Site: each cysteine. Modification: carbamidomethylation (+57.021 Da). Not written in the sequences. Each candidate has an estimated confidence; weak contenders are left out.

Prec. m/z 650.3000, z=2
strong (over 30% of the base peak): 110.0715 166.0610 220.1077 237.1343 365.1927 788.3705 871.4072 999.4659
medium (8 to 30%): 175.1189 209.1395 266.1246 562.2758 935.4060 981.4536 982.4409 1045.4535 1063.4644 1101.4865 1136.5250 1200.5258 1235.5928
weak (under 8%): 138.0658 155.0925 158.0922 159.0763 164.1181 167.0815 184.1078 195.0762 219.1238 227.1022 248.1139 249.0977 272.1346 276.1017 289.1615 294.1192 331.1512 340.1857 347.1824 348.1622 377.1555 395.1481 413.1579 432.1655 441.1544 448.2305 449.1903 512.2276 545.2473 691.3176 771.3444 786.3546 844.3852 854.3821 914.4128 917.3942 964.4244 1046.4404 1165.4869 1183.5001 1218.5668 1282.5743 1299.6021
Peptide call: VHQM[Oxidation]PELCNR
Estimated probability: 99%
Modifications: oxidation on M4 | Chemical formula: C52H86N18O17S2 | Theoretical neutral mass: 1298.5860 Da | Mass error: -0.4 ppm | Intensity explained: 72% | Backbone bonds with an ion: 9 of 9 | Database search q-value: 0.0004
Fragment assignments: 110.0715 is immonium H, 158.0922 is y1-NH3, 175.1189 is y1, 209.1395 is a2, 219.1238 is b2-H2O, 227.1022 is PE internal, 237.1343 is b2, 266.1246 is HQ internal, 272.1346 is y2-NH3, 276.1017 is QM[Oxidation] internal, 289.1615 is y2, 340.1857 is PEL internal, 347.1824 is b3-H2O, 348.1622 is b3-NH3, 365.1927 is b3, 413.1579 is HQM[Oxidation] internal, 432.1655 is y3-NH3, 448.2305 is b4-CH4SO, 449.1903 is y3, 512.2276 is b4, 545.2473 is y4-NH3, 562.2758 is y4, 691.3176 is y5, 771.3444 is y6-NH3, 788.3705 is y6, 871.4072 is y7-CH4SO, 917.3942 is y7-H2O, 935.4060 is y7, 999.4659 is y8-CH4SO, 1045.4535 is y8-H2O, 1046.4404 is y8-NH3, 1063.4644 is y8, 1136.5250 is y9-CH4SO, 1183.5001 is y9-NH3, 1200.5258 is y9

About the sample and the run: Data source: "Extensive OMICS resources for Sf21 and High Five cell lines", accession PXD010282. Species listed for the study: Spodoptera frugiperda and Trichoplusia ni. Recorded for this sample: strain: Sf21; material: cells; extract: tryptic peptides, high pH reversed-phase prefractionated; method: MaxQuant Andromeda peak list, HCD FTMS. Cleavage enzyme: trypsin. Note that fragments of known charge are reported as if singly charged.